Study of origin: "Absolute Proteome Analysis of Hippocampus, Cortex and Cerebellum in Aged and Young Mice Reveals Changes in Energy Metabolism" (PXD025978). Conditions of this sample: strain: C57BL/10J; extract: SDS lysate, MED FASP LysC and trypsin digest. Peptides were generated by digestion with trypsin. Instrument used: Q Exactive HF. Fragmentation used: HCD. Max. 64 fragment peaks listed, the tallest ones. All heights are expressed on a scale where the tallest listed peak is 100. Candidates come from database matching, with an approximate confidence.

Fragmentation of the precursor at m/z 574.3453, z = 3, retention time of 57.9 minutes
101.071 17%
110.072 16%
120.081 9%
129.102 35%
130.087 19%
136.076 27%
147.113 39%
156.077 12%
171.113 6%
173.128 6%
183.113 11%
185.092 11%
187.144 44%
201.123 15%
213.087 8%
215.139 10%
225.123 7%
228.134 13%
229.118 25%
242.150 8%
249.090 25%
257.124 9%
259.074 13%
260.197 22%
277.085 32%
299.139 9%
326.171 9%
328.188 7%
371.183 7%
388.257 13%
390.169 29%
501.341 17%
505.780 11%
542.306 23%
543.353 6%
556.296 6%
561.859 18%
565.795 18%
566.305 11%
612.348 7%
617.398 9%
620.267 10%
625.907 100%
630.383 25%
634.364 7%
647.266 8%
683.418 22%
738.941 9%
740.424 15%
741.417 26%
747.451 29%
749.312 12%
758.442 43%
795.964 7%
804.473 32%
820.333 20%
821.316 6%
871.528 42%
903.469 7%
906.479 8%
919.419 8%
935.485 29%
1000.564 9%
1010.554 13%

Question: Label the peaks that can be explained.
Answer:
y11++	625.907
y3++	187.144
y1	147.113
y1-H2O	129.102
y14++	804.473
y13++	747.451
y12++	683.418
y2	260.197
y1-NH3	130.087
Q immonium	101.071
b2	228.134
y11-NH3++	617.398
y13-NH3++	738.941
int(DPL)	326.171
y14-NH3++	795.964

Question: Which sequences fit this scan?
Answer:
- INQDPLGIQGRRILK (0.99)
Probably co-isolated: M(+15.99)ELQEIQLK (2+, m/z 574.31): b2 277.085, y3 388.257, b3 390.169, y4 501.341, y5 630.383, b5 647.266, y6 758.442, y7 871.528, y8 1000.564